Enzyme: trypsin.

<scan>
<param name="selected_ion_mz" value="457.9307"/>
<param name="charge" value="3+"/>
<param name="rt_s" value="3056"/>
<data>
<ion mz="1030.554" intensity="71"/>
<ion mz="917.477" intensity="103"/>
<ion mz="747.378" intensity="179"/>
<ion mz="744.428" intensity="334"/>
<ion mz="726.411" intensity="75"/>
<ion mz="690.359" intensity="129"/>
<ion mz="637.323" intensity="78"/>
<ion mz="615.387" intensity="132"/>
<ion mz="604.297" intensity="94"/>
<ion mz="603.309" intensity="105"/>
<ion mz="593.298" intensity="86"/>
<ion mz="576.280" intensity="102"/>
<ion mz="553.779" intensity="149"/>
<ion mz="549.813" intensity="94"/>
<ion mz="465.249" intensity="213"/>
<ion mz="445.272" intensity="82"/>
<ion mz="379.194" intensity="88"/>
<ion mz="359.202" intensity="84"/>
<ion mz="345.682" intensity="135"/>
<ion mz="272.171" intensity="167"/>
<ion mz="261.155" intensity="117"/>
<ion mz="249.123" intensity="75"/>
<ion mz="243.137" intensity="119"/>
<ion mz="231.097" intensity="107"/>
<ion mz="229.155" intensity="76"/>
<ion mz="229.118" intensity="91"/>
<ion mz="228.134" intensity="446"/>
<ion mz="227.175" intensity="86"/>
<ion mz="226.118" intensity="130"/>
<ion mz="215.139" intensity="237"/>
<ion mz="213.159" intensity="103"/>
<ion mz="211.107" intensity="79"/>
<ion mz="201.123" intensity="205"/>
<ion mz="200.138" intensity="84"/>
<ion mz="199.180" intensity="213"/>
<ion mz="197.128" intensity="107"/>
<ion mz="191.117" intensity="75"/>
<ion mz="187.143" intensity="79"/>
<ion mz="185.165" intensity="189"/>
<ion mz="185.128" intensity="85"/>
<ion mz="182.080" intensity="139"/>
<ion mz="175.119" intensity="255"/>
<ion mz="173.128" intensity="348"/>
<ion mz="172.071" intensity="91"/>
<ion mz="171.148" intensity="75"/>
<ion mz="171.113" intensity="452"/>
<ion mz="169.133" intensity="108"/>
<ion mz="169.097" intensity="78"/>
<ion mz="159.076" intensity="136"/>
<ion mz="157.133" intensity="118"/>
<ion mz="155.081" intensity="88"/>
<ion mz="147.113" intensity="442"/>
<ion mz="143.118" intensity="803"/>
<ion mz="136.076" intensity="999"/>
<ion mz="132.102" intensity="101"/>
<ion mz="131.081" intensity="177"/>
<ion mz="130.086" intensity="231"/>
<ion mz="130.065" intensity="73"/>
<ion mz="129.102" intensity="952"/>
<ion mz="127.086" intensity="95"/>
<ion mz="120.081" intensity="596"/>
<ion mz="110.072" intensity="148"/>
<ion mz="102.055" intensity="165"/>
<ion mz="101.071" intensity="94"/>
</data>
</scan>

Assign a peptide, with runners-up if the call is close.
VNKLGIGPQGFGGK
Assignment confidence: very strong, 99%

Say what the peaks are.
* 101.071 = imm Q
* 120.081 = imm F
* 129.102 = y1-H2O
* 130.086 = y1-NH3
* 131.081 = y3++
* 147.113 = y1
* 228.134 = int GIG
* 261.155 = y3
* 345.682 = y7++
* 445.272 = b9-H2O++
* 465.249 = y5
* 576.280 = y6-NH3
* 593.298 = y6
* 690.359 = y7
* 747.378 = y8
* 917.477 = y10
* 1030.554 = y11

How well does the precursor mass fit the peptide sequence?
Theoretical m/z = 457.9296, thus error = +2.4 ppm.

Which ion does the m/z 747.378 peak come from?
The ion y8 accounts for m/z 747.378: the last 8 residues (GPQGFGGK), charge 1+.

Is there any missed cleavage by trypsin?
The missed-cleavage count is 1, with no cut after K3.

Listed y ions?
y1, y3, y5, y6, y7, y8, y10 and y11.